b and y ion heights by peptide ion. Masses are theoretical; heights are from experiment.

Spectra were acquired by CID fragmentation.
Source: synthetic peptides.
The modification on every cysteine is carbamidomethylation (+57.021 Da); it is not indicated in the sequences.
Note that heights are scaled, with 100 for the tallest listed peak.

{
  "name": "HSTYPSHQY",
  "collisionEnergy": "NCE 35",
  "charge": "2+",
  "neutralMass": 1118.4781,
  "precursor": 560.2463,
  "mz": [182.081, 225.098, 293.635, 310.140, 405.680, 447.199, 448.201, 469.709, 489.209, 534.231, 586.262, 631.283, 673.294, 794.347, 810.353, 895.394, 982.427],
  "intensity": [1, 13, 1, 9, 7, 9, 2, 100, 11, 3, 2, 25, 5, 10, 23, 25, 17],
  "label": ["y1", "b2", "b5++", "y2", "b7++", "y3", "y7++", "b8++", "b4", "y4", "b5", "y5", "b6", "y6", "b7", "y7", "y8"]
}

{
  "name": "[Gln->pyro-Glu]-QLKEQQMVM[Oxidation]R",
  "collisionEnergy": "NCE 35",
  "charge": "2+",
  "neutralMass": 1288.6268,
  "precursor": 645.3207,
  "mz": [225.123, 305.663, 322.154, 340.665, 353.218, 369.693, 404.694, 421.223, 435.213, 469.215, 482.261, 484.747, 533.263, 552.263, 558.265, 589.805, 610.320, 680.322, 738.378, 808.380, 869.419, 937.423, 968.487, 1115.522],
  "intensity": [1, 3, 24, 3, 20, 8, 2, 34, 2, 28, 62, 5, 50, 62, 1, 4, 26, 68, 14, 100, 13, 98, 18, 11],
  "label": ["b2", "b5++", "y2", "y5++", "b3", "b6++", "y6++", "y3", "b7++", "y7++", "b4", "b8++", "y8++", "y4", "b9++", "y9++", "b5", "y5", "b6", "y6", "b7", "y7", "b8", "b9"]
}

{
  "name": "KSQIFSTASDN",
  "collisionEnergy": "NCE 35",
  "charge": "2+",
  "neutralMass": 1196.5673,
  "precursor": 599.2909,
  "mz": [216.134, 248.088, 335.120, 344.193, 406.157, 432.235, 457.277, 475.751, 507.205, 533.264, 604.345, 691.377, 741.305, 792.425, 854.389, 863.462, 950.494, 982.448, 1065.521],
  "intensity": [5, 15, 31, 11, 37, 2, 100, 5, 29, 56, 15, 35, 84, 42, 15, 71, 34, 3, 48],
  "label": ["b2", "y2", "y3", "b3", "y4", "b8++", "b4", "b9++", "y5", "b10++", "b5", "b6", "y7", "b7", "y8", "b8", "b9", "y9", "b10"]
}

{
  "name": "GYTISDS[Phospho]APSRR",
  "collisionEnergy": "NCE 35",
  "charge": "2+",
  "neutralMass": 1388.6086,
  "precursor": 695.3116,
  "mz": [322.140, 478.203, 515.305, 522.256, 534.745, 585.269, 586.342, 608.256, 637.283, 666.801, 753.340, 955.399],
  "intensity": [2, 2, 7, 1, 2, 4, 7, 1, 26, 100, 7, 3],
  "label": ["b3", "y8++", "y4", "b5", "y9++", "y10++", "y5", "b11++", "b6", "y11++", "y6", "y8"]
}

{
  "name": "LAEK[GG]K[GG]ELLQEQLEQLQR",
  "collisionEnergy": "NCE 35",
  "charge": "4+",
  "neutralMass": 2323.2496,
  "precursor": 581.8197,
  "mz": [175.119, 185.128, 272.664, 303.178, 314.171, 337.185, 385.224, 393.727, 399.727, 416.262, 427.910, 457.756, 464.248, 470.924, 513.611, 520.790, 522.278, 544.320, 551.305, 556.309, 590.323, 594.320, 637.006, 641.362, 642.849, 671.036, 673.363, 674.700, 699.391, 705.883, 714.050, 717.387, 737.729, 763.912, 769.912, 786.447, 798.447, 826.454, 890.976, 927.489, 955.005, 1011.547, 1040.573],
  "intensity": [4, 3, 5, 24, 2, 4, 5, 13, 3, 38, 2, 3, 8, 5, 52, 22, 12, 100, 53, 13, 2, 40, 31, 22, 10, 6, 42, 34, 5, 10, 12, 16, 3, 7, 62, 13, 6, 68, 28, 3, 25, 2, 1],
  "label": ["y1", "b2", "y4++", "y2", "b3", "y5++", "b8+++", "y6++", "b5++", "y3", "b9+++", "y7++", "b6++", "b10+++", "b11+++", "b7++", "y8++", "y4", "b12+++", "b4", "y13+++", "b13+++", "b14+++", "b9++", "y10++", "y14+++", "y5", "b15+++", "y11++", "b10++", "y15+++", "b16+++", "y16+++", "y12++", "b11++", "y6", "b5", "b12++", "b13++", "b6", "b14++", "b15++", "b7"]
}